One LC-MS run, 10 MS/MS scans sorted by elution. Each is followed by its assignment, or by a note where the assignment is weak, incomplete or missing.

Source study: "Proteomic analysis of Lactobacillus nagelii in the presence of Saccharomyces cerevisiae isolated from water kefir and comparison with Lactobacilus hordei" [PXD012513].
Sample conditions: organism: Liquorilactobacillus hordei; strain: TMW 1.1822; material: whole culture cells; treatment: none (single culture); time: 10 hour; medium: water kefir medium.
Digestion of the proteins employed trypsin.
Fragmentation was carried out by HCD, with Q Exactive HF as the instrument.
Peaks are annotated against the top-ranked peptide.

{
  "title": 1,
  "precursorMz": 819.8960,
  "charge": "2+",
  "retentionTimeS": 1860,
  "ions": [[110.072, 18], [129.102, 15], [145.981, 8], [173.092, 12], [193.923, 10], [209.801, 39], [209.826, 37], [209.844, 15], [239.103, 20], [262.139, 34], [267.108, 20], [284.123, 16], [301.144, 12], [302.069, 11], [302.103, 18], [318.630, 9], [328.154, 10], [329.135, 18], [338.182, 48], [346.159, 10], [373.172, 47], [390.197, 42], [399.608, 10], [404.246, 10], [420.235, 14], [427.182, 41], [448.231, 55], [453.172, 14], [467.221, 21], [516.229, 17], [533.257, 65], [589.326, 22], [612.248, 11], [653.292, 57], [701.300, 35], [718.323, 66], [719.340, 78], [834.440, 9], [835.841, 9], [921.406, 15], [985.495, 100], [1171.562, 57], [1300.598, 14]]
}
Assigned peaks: 404.246 y4 | 589.326 y6 | 985.495 y10 | 1171.562 y12 | 1300.598 y13 | 719.340 y14++ | 338.182 b3 | 467.221 b4 | 653.292 b6 | 129.102 y1-H2O | 516.229 b10-H2O++ | 284.123 int. GEP | 453.172 int. HEGE | 110.072 imm(H)
Peptide matches:
1. TVHEGEPSPDGQGSLK at M+1 (0.90)

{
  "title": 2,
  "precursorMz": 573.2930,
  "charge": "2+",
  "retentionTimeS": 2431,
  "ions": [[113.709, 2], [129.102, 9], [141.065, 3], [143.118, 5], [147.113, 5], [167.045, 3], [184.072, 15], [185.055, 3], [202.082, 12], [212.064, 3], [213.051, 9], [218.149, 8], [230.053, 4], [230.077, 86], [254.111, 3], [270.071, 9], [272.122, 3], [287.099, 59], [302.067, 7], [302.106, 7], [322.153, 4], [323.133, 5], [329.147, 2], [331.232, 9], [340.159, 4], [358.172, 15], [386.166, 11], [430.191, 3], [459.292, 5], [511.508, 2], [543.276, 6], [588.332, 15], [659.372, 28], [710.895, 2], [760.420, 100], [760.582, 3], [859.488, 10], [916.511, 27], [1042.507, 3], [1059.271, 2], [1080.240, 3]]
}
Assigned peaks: 147.113 y1 | 218.149 y2 | 331.232 y3 | 459.292 y4 | 588.332 y5 | 659.372 y6 | 760.420 y7 | 859.488 y8 | 916.511 y9 | 230.077 b2 | 287.099 b3 | 386.166 b4 | 129.102 y1-H2O | 212.064 b2-H2O | 213.051 b2-NH3 | 270.071 b3-NH3 | 202.082 a2 | 358.172 a4 | 272.122 int. N[+0.9840]GV | 329.147 int. AEQ | 430.191 int. TAEQ
Peptide matches:
1. NN[+0.9840]GVTAEQLAK (0.75)
2. N[+0.9840]NGVTAEQLAK (0.25)
The fragments leave the site open.

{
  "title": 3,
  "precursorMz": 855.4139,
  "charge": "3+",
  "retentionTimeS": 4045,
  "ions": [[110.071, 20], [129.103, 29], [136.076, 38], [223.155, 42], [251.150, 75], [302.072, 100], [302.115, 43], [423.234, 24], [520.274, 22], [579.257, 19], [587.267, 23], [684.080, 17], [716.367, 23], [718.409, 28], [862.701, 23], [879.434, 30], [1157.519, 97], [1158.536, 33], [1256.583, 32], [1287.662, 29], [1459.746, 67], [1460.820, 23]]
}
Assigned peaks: 716.367 y6 | 879.434 y7 | 1157.519 y9 | 579.257 y9++ | 1256.583 y10 | 520.274 b4 | 718.409 b6 | 129.103 y1-H2O | 136.076 imm(Y)
Peptide matches:
1. VKEYVVGM[+15.9949]GDNVVDYYNNQNVK at M+1 (0.85)
2. other (0.15)

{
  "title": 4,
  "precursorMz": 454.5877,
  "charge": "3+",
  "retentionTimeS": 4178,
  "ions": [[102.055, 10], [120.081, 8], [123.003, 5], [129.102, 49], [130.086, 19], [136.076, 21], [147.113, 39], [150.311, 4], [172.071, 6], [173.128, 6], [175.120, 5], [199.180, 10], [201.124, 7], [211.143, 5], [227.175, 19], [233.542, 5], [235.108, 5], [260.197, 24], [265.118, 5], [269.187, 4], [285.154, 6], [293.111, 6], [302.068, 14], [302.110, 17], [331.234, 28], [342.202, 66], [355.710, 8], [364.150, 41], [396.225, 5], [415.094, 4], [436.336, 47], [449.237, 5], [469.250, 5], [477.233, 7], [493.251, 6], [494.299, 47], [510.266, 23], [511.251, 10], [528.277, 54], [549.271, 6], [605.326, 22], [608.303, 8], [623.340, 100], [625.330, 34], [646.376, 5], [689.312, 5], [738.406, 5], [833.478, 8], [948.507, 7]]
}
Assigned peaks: 147.113 y1 | 260.197 y2 | 331.234 y3 | 494.299 y4 | 623.340 y5 | 833.478 y7 | 948.507 y8 | 172.071 b2 | 285.154 b3 | 528.277 b5 | 625.330 b6 | 738.406 b7 | 129.102 y1-H2O | 130.086 y1-NH3 | 605.326 y5-H2O | 396.225 b4-NH3 | 510.266 b5-H2O | 511.251 b5-NH3 | 608.303 b6-NH3 | 211.143 int. PI | 235.108 int. YA | 265.118 int. EY-CO | 293.111 int. EY | 364.150 int. EYA | 477.233 int. IEYA | 102.055 imm(E) | 136.076 imm(Y)
Peptide matches:
1. NGLKDPIEYAIK at M+1 (0.99)

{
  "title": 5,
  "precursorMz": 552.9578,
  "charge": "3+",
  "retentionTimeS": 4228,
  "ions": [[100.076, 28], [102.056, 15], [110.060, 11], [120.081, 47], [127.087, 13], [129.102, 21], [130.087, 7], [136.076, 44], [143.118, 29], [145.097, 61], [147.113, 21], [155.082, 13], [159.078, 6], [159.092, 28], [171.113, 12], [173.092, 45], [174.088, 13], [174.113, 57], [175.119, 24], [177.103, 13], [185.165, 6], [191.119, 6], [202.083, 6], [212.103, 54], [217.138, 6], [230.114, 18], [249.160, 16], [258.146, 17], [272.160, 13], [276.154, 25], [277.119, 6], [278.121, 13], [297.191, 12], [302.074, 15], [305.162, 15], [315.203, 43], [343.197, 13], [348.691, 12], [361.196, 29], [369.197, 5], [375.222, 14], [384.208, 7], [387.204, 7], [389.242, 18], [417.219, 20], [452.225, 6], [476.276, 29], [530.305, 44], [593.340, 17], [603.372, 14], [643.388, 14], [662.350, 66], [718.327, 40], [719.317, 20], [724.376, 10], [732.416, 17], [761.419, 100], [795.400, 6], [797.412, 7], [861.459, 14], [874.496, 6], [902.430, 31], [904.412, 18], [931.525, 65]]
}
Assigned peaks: 147.113 y1 | 276.154 y2 | 389.242 y3 | 603.372 y5 | 732.416 y6 | 861.459 y7 | 724.376 b6 | 795.400 b7 | 129.102 y1-H2O | 130.087 y1-NH3 | 258.146 y2-H2O | 249.160 a2 | 102.056 imm(E) | 120.081 imm(F) | 136.076 imm(Y)
Peptide matches:
1. LYKGDFAEETLIEK at M+1 (0.95)

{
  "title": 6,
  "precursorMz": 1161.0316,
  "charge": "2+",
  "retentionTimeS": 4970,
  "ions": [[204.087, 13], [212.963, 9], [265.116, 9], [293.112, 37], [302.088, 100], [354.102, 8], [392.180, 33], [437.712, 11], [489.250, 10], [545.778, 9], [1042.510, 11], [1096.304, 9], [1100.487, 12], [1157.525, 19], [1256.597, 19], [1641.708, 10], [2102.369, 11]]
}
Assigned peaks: 1042.510 y8 | 1157.525 y9 | 1256.597 y10 | 293.112 b2 | 392.180 b3 | 265.116 a2
Peptide matches:
1. EYVVGMGDNVVDYYNNQNVK at M+1 (0.90)

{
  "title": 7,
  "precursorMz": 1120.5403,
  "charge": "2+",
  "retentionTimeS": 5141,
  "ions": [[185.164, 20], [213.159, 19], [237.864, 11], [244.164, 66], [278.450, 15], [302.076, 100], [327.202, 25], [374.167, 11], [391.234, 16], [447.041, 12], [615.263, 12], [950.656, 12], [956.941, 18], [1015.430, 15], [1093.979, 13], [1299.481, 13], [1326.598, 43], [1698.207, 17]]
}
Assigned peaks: 244.164 y2 | 391.234 y3 | 1326.598 y13 | 956.941 y18++ | 213.159 b2 | 327.202 b3 | 185.164 a2 | 374.167 int. SQTG
Peptide matches:
1. VINPEFNVDSSQTGSAMAFPK at M+1 (0.90)

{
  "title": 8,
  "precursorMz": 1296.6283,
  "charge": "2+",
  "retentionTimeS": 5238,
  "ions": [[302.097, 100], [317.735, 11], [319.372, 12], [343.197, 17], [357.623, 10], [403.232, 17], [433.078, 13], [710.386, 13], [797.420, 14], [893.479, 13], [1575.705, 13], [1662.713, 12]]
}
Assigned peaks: 403.232 y4 | 1575.705 y15 | 1662.713 y16 | 343.197 b4 | 710.386 b8-H2O | 797.420 b9-H2O
Peptide matches:
1. AGTIVNTASISGLTGDYNM[+15.9949]AAYNAAK at M+2 (0.60)
2. other (0.40)

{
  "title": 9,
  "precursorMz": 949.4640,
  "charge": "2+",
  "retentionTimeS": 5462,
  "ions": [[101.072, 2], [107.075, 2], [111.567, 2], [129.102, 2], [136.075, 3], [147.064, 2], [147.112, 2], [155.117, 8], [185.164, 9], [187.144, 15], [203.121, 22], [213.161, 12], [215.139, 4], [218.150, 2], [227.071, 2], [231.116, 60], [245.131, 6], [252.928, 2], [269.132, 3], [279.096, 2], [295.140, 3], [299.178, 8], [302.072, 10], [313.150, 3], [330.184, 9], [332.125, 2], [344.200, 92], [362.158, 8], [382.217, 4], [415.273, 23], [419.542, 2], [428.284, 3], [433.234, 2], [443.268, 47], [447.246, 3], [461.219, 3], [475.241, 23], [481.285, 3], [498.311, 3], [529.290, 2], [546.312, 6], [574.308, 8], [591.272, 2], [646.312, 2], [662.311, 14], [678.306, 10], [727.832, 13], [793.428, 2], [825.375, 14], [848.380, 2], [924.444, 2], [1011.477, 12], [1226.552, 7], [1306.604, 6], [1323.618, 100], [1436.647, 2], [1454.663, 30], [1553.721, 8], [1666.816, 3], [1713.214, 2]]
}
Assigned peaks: 147.112 y1 | 218.150 y2 | 591.272 y6 | 678.306 y7 | 825.375 y8 | 924.444 y9 | 1011.477 y10 | 1226.552 y12 | 1323.618 y13 | 662.311 y13++ | 1454.663 y14 | 727.832 y14++ | 1553.721 y15 | 1666.816 y16 | 231.116 b2 | 344.200 b3 | 443.268 b4 | 574.308 b5 | 129.102 y1-H2O | 1306.604 y13-NH3 | 1436.647 y14-H2O | 203.121 a2 | 415.273 a4 | 546.312 a5 | 185.164 int. LV-CO | 213.161 int. LV | 245.131 int. ML | 295.140 int. PSQ-H2O | 313.150 int. PSQ | 475.241 int. MLVM | 101.072 imm(Q)
Peptide matches:
1. VMLVMPSQSVFSDSGNAK at M+1 (0.99)

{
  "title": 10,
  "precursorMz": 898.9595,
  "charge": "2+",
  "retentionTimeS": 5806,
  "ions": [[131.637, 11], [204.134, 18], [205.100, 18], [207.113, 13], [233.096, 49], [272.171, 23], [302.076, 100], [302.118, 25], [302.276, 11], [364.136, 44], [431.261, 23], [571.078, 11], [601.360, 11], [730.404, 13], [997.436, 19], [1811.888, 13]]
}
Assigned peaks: 204.134 y2 | 431.261 y4 | 601.360 y6 | 730.404 y7 | 233.096 b2 | 364.136 b3 | 205.100 a2
Peptide matches:
1. TMMVAQQLYEGINIGK at M+1 (0.55)
2. TMMVAQQLYEGINLGK at M+1 (0.35)
Leucine and isoleucine cannot be told apart here.